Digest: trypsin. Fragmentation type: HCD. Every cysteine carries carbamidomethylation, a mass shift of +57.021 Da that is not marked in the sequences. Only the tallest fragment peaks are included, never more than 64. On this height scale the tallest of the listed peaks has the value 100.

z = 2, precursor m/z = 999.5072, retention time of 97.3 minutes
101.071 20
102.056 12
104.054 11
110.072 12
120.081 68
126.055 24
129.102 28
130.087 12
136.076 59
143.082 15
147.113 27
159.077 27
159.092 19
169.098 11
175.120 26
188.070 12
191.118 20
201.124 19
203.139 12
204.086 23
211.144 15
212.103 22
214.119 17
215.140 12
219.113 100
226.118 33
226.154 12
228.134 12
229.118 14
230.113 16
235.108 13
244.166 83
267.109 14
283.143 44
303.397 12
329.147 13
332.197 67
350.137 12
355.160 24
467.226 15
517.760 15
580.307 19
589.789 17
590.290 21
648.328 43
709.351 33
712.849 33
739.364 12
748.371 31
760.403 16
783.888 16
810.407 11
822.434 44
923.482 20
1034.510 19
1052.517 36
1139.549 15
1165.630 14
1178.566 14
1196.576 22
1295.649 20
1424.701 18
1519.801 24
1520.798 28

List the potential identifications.
HETVLELTESGVEAAAASAI [99%]

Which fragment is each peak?
822.434: b7
648.328: b12(2+)
1052.517: b9
709.351: b6
712.849: b13(2+)
748.371: b14(2+)
212.103: internal AAS-H2O
1196.576: b11
590.290: b11-H2O(2+) 13C
1295.649: b12
923.482: b8
1034.510: b9-H2O
580.307: b5
1424.701: b13
589.789: b11-H2O(2+)
214.119: internal AAA
783.888: b15(2+)
230.113: internal AAS
467.226: b4
1139.549: b10
267.109: b2
1178.566: b11-H2O
203.139: y2
102.056: immonium E
739.364: b14-H2O(2+)
110.072: immonium H
810.407: b16-H2O(2+)